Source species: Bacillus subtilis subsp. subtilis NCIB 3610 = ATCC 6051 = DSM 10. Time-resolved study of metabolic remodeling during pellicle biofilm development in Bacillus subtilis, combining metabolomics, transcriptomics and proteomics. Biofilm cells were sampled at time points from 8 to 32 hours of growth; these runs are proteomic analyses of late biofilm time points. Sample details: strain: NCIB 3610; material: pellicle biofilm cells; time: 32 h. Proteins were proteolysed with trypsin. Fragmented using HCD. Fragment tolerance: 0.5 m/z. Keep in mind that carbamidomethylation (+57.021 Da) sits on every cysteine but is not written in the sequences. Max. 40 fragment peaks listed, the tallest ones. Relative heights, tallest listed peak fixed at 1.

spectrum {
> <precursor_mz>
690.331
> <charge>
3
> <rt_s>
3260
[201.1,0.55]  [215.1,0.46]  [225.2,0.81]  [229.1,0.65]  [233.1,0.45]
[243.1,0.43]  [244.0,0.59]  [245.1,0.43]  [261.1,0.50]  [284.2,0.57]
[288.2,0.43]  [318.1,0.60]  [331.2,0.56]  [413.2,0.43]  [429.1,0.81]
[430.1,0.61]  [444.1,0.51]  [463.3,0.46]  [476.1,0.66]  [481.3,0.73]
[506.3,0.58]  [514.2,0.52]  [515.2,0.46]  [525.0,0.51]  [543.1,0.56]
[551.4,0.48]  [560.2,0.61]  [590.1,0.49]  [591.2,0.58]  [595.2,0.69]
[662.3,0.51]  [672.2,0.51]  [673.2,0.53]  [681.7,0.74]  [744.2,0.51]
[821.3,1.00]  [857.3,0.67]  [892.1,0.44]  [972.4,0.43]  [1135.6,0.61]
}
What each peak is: y4 = 476.1, y12^2 = 681.7, b2 +EI = 243.1, a2 = 215.1, b5 or y10^2 = 560.2, y5 or b10^2 = 590.1
Hits:
- EIGM(ox)IFQDPMTSLNPTMK (about even, 60%)
- EIGMIFQDPM(ox)TSLNPTMK (less likely, 30%)
Organism: Bacillus subtilis | Measured neutral mass: 2067.971 Da